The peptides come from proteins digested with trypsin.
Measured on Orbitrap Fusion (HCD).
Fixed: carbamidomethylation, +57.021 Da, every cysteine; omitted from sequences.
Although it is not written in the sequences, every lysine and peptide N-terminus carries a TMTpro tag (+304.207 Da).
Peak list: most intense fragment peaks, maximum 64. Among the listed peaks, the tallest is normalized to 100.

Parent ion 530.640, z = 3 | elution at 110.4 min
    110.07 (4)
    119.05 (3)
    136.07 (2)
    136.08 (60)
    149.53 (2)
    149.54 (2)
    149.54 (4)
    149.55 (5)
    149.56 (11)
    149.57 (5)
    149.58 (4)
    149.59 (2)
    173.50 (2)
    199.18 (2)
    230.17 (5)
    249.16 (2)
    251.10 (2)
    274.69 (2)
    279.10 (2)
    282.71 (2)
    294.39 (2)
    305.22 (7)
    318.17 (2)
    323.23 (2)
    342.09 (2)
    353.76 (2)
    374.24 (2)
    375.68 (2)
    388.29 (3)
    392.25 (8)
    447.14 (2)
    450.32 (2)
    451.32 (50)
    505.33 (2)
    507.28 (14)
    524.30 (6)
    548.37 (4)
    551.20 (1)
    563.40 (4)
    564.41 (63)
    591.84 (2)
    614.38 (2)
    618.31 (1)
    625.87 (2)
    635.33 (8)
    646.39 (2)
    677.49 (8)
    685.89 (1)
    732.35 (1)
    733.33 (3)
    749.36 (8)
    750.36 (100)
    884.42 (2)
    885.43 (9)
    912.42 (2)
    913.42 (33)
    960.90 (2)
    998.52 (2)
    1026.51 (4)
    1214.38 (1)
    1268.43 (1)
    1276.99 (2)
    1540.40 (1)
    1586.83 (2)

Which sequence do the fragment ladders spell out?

With m/z 530.640 and charge 3+, the precursor has a neutral mass of 1588.898 Da.

y ladder as read from the C-terminus, with water plus a proton (19.018) as the base:
y1 451.32: +432.30 = K(+304.21)
y2 564.41: +113.09 = L/I
y3 677.49: +113.08 = L/I
Spacing between the final y ion and MH+: 912.42 = a gap (residues unknown)

The b-ion series, read from the N-terminus, with a start of 1.007 (one proton):
b1 392.25: +391.24 = S with the terminal +304.21
b2 507.28: +115.03 = D
b3 635.33: +128.05 = Q
b4 750.36: +115.03 = D
b5 913.42: +163.06 = Y
b6 1026.51: +113.09 = L/I
Mass difference, last b ion to MH+ minus H2O: 545.38 = a gap that could be K(+304.21) + L/I

This spectrum was matched to SDQDYILK, which has a computed mass of 1588.896 Da. Caveat: nothing in these steps tells L from I.

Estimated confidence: 99%
Fragment annotation: 136.08 immonium Y, 251.10 internal DY-CO, 279.10 internal DY, 282.71 y2²⁺, 305.22 cleaved tag, 392.25 b1, 451.32 y1, 507.28 b2, 564.41 y2, 618.31 b3-NH3, 635.33 b3, 677.49 y3, 732.35 b4-H2O, 733.33 b4-NH3, 750.36 b4, 885.43 a5, 913.42 b5, 998.52 a6, 1026.51 b6